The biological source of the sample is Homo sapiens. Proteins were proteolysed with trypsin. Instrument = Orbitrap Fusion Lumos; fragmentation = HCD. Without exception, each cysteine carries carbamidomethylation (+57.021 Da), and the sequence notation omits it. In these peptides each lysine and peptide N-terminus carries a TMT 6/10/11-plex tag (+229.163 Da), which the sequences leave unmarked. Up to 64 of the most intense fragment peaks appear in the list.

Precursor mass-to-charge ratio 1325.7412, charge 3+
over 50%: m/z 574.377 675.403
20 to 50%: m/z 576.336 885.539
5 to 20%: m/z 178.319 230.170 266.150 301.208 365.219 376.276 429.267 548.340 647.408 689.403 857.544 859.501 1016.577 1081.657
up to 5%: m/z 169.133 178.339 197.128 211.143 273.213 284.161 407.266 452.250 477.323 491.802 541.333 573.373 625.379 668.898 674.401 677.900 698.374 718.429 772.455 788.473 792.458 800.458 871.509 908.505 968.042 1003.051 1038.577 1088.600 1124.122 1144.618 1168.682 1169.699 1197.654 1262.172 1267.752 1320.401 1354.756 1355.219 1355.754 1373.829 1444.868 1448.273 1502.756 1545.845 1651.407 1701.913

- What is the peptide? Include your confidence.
  AQFVPLPVSVSVEFAVAATDCIAKEVVDPTK 99%

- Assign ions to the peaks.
  - y(3), 574.377
- b(4), 675.403
- b(3), 576.336
- b(6), 885.539
- intact tag, 230.170
- b(2), 429.267
- a(4), 647.408
- a(3), 548.340
- y(1), 376.276
- y(4), 689.403
- y(11)++, 859.501
- b(1), 301.208
- b(8), 1081.657
- int PVS-H2O, 266.150
- a(6), 857.544
- y(7), 1016.577
- int PVS, 284.161
- y(5), 788.473
- b(5), 772.455
- y(15)++, 1038.577
- b(10), 1267.752
- y(25)++, 1545.845
- int VPLP, 407.266
- a(1), 273.213
- int VP, 197.128
- int VP-CO, 169.133
- y(9), 1444.868
- y(2), 477.323
- y(14)++, 1003.051
- y(12)-NH3++, 908.505
- b(9), 1168.682
- int PL, 211.143
- y(8), 1373.829

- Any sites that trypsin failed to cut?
  1 altogether: after K24.

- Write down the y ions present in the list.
  y1, y2, y3, y4, y5, y7, y8, y9, y11, y14, y15 and y25.

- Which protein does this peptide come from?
  Alpha-2-HS-glycoprotein (AHSG, P12763, Bos taurus), residues 188 to 218.